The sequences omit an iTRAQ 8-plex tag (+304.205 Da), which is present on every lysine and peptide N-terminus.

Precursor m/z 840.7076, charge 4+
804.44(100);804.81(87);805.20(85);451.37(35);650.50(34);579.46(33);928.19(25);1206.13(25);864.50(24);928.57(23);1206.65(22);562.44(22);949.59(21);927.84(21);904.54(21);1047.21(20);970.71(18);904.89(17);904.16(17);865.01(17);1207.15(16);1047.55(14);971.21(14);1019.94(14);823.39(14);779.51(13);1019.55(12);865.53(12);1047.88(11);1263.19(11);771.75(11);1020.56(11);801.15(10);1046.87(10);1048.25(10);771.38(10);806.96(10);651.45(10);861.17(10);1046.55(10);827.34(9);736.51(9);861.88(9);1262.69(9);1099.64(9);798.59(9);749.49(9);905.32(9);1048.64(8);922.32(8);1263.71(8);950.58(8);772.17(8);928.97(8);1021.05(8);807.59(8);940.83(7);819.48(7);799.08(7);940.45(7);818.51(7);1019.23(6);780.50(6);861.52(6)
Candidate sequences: {"N(+0.98)GFIQSLKDDPSQSANVLGEAQK": "60%", "NGFIQ(+0.98)SLKDDPSQSANVLGEAQK": "40%"}
Too few site-determining ions to place the modification firmly.
Protein match: Immunoglobulin G-binding protein A (spa, P38507)
Residues: 62-84
Taxon: Staphylococcus aureus
Measured neutral mass: 3358.801 Da
Fragment annotation (first sequence): 451.37: y(1) | 579.46: y(2) | 650.50: y(3) | 779.51: y(4) | 949.59: y(6) | 749.49: b(8)(2+) | 806.96: b(9)(2+) | 864.50: b(10)(2+) | 1099.64: b(15)(2+) | 1206.13: b(17)(2+) | 1262.69: b(18)(2+) | 562.44: y(2)-NH3 | 818.51: y(5)-H2O | 819.48: y(5)-NH3 | 904.16: b(11)-H2O(2+) | 651.45: y(3) iso1 | 780.50: y(4) iso1 | 950.58: y(6) iso1

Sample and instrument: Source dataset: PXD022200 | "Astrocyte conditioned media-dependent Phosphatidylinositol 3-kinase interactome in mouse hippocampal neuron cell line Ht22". The sample was sourced from Mus musculus. Sample details: strain: Ht22; material: cells; extract: PI3K p85 immunoprecipitate; mixed channels: astrocyte conditioned media x3, cell-free media x3, blocking-peptide negative control. Cleavage enzyme: trypsin. Acquired on Orbitrap Fusion with CID. MS2 resolution: low (0.5 m/z tolerance).